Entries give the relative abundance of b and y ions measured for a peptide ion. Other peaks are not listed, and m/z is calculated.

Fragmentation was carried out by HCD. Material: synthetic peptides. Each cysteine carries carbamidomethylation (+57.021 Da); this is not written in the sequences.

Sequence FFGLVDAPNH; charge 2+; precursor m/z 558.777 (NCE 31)
m/z 156.077 intensidad 0.790 = y1
m/z 270.120 intensidad 0.070 = y2
m/z 295.144 intensidad 0.450 = b2
m/z 352.166 intensidad 0.800 = b3
m/z 367.172 intensidad 0.880 = y3
m/z 438.210 intensidad 0.450 = y4
m/z 465.250 intensidad 0.130 = b4
m/z 485.243 intensidad 0.040 = y9++
m/z 553.237 intensidad 0.520 = y5
m/z 652.305 intensidad 0.570 = y6
m/z 765.389 intensidad 0.120 = y7
m/z 822.410 intensidad 1.000 = y8
m/z 969.479 intensidad 0.110 = y9

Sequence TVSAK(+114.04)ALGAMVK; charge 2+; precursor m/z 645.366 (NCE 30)
m/z 147.113 intensidad 0.230 = y1
m/z 201.123 intensidad 0.510 = b2
m/z 246.181 intensidad 0.100 = y2
m/z 288.155 intensidad 0.130 = b3
m/z 377.222 intensidad 0.080 = y3
m/z 448.259 intensidad 0.060 = y4
m/z 466.273 intensidad 0.310 = y8++
m/z 501.792 intensidad 0.160 = y9++
m/z 505.280 intensidad 0.400 = y5
m/z 545.308 intensidad 0.740 = y10++
m/z 594.842 intensidad 0.060 = y11++
m/z 601.330 intensidad 0.080 = b5
m/z 618.364 intensidad 0.270 = y6
m/z 672.367 intensidad 0.060 = b6
m/z 689.401 intensidad 0.630 = y7
m/z 785.452 intensidad 0.090 = b7
m/z 913.510 intensidad 0.060 = b9
m/z 931.539 intensidad 0.320 = y8
m/z 1002.576 intensidad 0.250 = y9
m/z 1044.551 intensidad 0.040 = b10
m/z 1089.609 intensidad 1.000 = y10
m/z 1143.619 intensidad 0.030 = b11

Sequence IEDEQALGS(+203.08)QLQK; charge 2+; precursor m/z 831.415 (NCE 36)
m/z 147.113 intensidad 0.280 = y1
m/z 243.134 intensidad 0.980 = b2
m/z 275.171 intensidad 0.660 = y2
m/z 358.161 intensidad 0.900 = b3
m/z 388.255 intensidad 0.760 = y3
m/z 487.203 intensidad 0.320 = b4
m/z 516.314 intensidad 0.710 = y4
m/z 615.262 intensidad 0.330 = b5
m/z 686.299 intensidad 1.000 = b6
m/z 799.383 intensidad 0.350 = b7
m/z 856.405 intensidad 0.170 = b8
m/z 863.447 intensidad 0.090 = y6
m/z 976.531 intensidad 0.040 = y7
m/z 1047.568 intensidad 0.070 = y8
m/z 1175.627 intensidad 0.030 = y9

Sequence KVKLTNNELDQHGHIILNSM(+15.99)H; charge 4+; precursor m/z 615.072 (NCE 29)
m/z 156.077 intensidad 1.000 = y1
m/z 228.171 intensidad 0.090 = b2
m/z 285.702 intensidad 0.040 = b5++
m/z 303.112 intensidad 0.040 = y2
m/z 365.681 intensidad 0.040 = y6++
m/z 390.144 intensidad 0.070 = y3
m/z 399.745 intensidad 0.070 = b7++
m/z 464.267 intensidad 0.150 = b8++
m/z 490.753 intensidad 0.050 = y8++
m/z 504.187 intensidad 0.170 = y4
m/z 519.263 intensidad 0.040 = y9++
m/z 520.809 intensidad 0.050 = b9++
m/z 538.950 intensidad 0.250 = b14+++
m/z 553.935 intensidad 0.050 = y14+++
m/z 576.644 intensidad 0.150 = b15+++
m/z 578.322 intensidad 0.070 = b10++
m/z 587.793 intensidad 0.110 = y10++
m/z 614.339 intensidad 0.290 = b16+++
m/z 617.271 intensidad 0.350 = y5
m/z 651.822 intensidad 0.090 = y11++
m/z 701.341 intensidad 0.080 = y18+++
m/z 709.336 intensidad 0.460 = y12++
m/z 730.355 intensidad 0.230 = y6
m/z 739.392 intensidad 0.070 = b13++
m/z 744.039 intensidad 0.140 = y19+++
m/z 765.878 intensidad 0.410 = y13++
m/z 777.062 intensidad 0.150 = y20+++
m/z 807.921 intensidad 0.280 = b14++
m/z 830.399 intensidad 0.100 = y14++
m/z 843.439 intensidad 0.080 = y7
m/z 864.463 intensidad 0.130 = b15++
m/z 887.420 intensidad 0.080 = y15++